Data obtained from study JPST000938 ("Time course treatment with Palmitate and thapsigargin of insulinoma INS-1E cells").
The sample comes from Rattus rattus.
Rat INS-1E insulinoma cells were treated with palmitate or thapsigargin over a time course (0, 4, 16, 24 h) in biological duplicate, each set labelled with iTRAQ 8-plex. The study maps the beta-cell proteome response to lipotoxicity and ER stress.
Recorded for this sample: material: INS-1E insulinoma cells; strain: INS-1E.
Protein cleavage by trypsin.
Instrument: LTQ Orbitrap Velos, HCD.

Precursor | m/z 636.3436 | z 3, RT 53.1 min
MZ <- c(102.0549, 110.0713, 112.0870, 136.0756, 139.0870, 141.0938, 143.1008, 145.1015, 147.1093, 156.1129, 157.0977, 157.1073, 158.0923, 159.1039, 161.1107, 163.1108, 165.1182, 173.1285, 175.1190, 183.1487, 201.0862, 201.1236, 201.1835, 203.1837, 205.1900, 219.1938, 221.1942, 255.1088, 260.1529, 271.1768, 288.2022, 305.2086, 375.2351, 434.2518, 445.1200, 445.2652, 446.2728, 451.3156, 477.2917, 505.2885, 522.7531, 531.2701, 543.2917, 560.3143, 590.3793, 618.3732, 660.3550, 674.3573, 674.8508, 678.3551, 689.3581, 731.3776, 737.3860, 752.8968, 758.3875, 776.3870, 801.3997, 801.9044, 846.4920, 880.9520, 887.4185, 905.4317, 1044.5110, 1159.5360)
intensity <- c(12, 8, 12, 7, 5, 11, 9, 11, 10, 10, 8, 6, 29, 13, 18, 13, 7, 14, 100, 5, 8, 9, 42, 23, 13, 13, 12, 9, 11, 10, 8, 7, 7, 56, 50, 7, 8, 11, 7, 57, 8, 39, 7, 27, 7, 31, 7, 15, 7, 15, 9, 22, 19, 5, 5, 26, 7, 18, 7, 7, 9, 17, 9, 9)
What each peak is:
  175.1190 y1+
  288.2022 y2+
  375.2351 y3+
  446.2728 y4+
  560.3143 y5+
  689.3581 y6+
  776.3870 y7+
  905.4317 y8+
  531.2701 y9++
  737.3860 y13++
  434.2518 b1+
  505.2885 b2+
  618.3732 b3+
  846.4920 b5+
  674.3573 b9++
  731.3776 b10++
  157.1073 y1-H2O+
  158.0923 y1-NH3+
  271.1768 y2-NH3+
  543.2917 y5-NH3+
  887.4185 y8-H2O+
  1044.5110 y9-NH3+
  522.7531 y9-NH3++
  1159.5360 y10-NH3+
  801.3997 b12-H2O++
  801.9044 b12-NH3++
  477.2917 a2+
  590.3793 a3+
  173.1285 int. SL-CO
  201.1236 int. SL
  102.0549 imm(E)
  112.0870 imm(R-NH3)
  305.2086 intact tag
  674.8508 b9++ 13C
Sequences that fit: {"(+304.21)-EALLDRESENASLR": 0.99}
Cleavages seen: 12 of 13
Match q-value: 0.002
Source protein: Leucine rich repeat containing 45 (Lrrc45, A0A0G2K878)
Location: 678-691